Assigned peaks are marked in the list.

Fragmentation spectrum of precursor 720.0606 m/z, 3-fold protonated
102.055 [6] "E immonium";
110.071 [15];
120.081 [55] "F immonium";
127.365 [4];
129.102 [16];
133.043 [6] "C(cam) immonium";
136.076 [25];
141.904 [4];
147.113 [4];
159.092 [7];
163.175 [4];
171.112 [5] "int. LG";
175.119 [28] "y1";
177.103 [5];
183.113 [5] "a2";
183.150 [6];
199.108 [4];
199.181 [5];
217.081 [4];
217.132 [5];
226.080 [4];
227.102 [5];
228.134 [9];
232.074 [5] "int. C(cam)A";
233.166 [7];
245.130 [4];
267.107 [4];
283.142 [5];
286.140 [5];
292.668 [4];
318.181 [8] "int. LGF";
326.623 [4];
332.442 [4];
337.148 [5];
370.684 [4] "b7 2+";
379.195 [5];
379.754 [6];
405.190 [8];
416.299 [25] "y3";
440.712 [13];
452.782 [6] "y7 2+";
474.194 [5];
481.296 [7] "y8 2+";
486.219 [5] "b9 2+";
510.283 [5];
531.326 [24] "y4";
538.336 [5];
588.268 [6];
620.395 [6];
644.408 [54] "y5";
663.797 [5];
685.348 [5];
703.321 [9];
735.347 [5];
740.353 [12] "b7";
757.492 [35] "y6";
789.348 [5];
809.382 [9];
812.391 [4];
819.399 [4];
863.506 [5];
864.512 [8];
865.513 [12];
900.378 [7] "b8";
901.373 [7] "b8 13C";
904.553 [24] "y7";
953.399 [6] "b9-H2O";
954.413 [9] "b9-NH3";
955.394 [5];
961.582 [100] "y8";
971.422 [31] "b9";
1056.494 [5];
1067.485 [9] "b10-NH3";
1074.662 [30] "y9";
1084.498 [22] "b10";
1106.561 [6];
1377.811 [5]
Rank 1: (pyro)-QVGNKTEC(cam)ALLGFILDLKR
Probability: 0.99
PTMs: cyclisation to pyroglutamate on the N-terminus and carbamidomethylation on C8
Chemical formula: C96H160N26O28S
Calculated mass: 2157.1616 Da
Precursor mass error: -0.8 ppm
Matched intensity: 63%
Cleavages seen: 11 of 18
Protein match: Plasma membrane calcium-transporting ATPase 3 (Atp2b3, Q64568)
Protein positions: 538-556
Organism: Rattus norvegicus
Observed mass: 2157.160 Da
Residues the ladder does not order: Q1-E7, L17-K18

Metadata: The study's record names Mus musculus and Rattus norvegicus. Peptides were generated by digestion with trypsin.